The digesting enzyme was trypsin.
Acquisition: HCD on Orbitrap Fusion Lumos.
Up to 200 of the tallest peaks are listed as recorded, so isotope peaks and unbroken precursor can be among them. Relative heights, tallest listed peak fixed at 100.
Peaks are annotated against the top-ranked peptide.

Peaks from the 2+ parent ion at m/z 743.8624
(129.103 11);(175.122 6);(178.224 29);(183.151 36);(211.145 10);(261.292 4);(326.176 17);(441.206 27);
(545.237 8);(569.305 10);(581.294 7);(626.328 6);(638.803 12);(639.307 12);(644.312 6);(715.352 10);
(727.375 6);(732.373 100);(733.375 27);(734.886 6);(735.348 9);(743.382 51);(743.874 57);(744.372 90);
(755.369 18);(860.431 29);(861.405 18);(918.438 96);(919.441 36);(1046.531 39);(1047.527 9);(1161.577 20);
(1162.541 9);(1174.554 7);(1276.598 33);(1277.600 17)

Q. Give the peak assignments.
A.
175.122: y1
183.151: a2
211.145: b2
326.176: b3
441.206: b4
569.305: b5
581.294: y11^2
626.328: b6
638.803: y12^2
639.307: y12^2 13C
715.352: y7-17
727.375: a7
732.373: y7
733.375: y7 13C
735.348: p-17^2
743.874: p^2
744.372: p^2 13C
755.369: b7
861.405: y8
918.438: y9
919.441: y9 13C
1046.531: y10
1047.527: y10 13C
1161.577: y11
1276.598: y12
1277.600: y12 13C

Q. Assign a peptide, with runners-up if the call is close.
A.
  PIDDKGEPASNSTR (prob. 99%)

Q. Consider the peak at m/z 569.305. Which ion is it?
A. m/z: 569.305 | Ion: b5 | Description: the first 5 residues (PIDDK), charge 1+

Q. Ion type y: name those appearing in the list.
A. y1, y7, y8, y9, y10, y11 and y12.

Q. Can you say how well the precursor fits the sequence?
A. Theory gives m/z 743.8603; the error is then +2.9 ppm.